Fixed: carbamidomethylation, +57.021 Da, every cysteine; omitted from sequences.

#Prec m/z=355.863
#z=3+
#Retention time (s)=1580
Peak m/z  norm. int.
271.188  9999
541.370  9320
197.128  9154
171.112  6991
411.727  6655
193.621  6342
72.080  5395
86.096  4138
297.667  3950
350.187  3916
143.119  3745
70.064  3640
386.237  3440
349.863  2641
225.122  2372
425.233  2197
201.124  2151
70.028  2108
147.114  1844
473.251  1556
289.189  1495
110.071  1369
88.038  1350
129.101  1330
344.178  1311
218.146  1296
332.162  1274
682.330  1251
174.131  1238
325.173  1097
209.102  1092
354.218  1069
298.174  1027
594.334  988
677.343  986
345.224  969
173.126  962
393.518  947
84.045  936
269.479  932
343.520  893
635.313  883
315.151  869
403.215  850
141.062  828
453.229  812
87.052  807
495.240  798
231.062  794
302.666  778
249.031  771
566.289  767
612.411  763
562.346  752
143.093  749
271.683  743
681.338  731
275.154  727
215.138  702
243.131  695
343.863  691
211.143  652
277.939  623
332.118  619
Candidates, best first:
1) ELDIAHPAAK with an M+1 precursor: 65%
2) SLHIDNPAAK: 10%
3) something else: 25%
Different peptides fit this precursor.
Neutral mass: 1064.567 Da (M+1 peak)
Assigned peaks for the first candidate: 411.727 [y8++] | 193.621 [y4++] | 86.096 [immonium L/I] | 297.667 [y6++] | 70.064 [immonium P] | 386.237 [y4] | 225.122 [b2-H2O] | 201.124 [y2-NH3] | 147.114 [y1] | 289.189 [y3] | 110.071 [immonium H] | 88.038 [immonium D] | 129.101 [y1-H2O] | 218.146 [y2] | 354.218 [y7++] | 594.334 [y6] | 84.045 [immonium E-H2O] | 403.215 [y8-NH3++] | 453.229 [b4-H2O] | 215.138 [a2] | 243.131 [b2]

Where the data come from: Source species: Morus alba. The sample: material: suspension culture cells; extract: total protein, phenol extraction, tryptic digest. The peptides result from digestion with trypsin. Acquisition: CID on 6550 iFunnel Q-TOF LC/MS.